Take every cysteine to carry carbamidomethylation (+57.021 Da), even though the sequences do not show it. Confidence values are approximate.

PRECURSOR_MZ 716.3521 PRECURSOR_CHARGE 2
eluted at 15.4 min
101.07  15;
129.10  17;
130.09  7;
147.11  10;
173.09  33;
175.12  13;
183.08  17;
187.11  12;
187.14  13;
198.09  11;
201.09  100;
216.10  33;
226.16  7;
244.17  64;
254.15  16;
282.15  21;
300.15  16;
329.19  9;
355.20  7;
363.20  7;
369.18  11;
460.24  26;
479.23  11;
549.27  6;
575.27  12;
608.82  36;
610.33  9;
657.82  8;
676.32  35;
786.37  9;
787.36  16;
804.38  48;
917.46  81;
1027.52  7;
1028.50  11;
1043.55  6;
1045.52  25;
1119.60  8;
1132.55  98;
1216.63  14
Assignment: EAVSQLQTDSEPK (0.99)
Modifications: none | Theoretical neutral mass: 1430.6889 Da | Cleavages seen: 10 of 12 | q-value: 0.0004
Peaks accounted for:
ion	m/z
imm. Q	101.07
y1-H2O	129.10
y1-NH3	130.09
y1	147.11
a2	173.09
b2-H2O	183.08
internal-VS	187.11
internal-SQ-H2O	198.09
b2	201.09
internal-SQ	216.10
y2-H2O	226.16
y2	244.17
b3-H2O	282.15
b3	300.15
y3-H2O	355.20
b4-H2O	369.18
y4	460.24
y5	575.27
y6	676.32
y7-H2O	786.37
y7-NH3	787.36
y7	804.38
y8	917.46
y9-NH3	1028.50
y9	1045.52
y10	1132.55

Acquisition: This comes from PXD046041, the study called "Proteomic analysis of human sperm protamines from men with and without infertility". The sample under study is from Homo sapiens. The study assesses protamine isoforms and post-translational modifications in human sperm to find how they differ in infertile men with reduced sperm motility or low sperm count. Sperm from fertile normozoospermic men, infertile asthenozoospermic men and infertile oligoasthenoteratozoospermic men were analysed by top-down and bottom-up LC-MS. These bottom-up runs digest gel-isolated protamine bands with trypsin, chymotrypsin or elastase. The sample: material: sperm; extract: acid-extracted protamines, gel bands of protamine 1 and 2. Protease: trypsin. Acquired on Orbitrap Fusion Lumos.